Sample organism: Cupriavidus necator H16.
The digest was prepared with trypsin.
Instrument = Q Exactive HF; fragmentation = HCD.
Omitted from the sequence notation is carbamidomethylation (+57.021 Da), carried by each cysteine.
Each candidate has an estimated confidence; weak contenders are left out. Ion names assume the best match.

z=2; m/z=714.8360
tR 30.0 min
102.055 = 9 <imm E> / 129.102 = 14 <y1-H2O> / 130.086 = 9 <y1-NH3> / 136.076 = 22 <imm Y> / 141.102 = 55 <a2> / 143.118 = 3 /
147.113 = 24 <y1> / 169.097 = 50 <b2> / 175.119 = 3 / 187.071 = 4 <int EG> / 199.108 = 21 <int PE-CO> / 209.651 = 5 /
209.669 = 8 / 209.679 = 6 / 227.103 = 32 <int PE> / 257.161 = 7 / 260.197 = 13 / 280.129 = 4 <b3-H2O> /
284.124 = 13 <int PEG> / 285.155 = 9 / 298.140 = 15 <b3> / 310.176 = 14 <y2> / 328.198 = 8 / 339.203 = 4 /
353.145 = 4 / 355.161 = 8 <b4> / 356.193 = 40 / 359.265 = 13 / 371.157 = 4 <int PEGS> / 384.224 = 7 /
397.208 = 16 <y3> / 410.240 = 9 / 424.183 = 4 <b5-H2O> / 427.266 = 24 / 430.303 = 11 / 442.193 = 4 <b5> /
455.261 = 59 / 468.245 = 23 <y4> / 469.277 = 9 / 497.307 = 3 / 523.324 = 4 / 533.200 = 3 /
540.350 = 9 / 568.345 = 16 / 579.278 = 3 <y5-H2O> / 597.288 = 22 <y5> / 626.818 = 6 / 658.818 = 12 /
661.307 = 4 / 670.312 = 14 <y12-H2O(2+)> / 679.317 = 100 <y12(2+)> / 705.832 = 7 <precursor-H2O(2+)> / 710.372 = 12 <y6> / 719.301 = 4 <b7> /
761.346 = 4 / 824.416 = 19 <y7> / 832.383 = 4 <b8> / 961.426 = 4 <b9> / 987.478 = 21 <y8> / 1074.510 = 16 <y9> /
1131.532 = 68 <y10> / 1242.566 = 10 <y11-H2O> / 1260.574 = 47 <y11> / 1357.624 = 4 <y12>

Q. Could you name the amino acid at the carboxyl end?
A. It is lysine (K).

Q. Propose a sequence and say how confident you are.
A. APEGSYNIEASYK
Reliability: near certain

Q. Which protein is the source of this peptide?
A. Uncharacterized protein (H16_A2271, Q0K9F3), residues 122 to 134.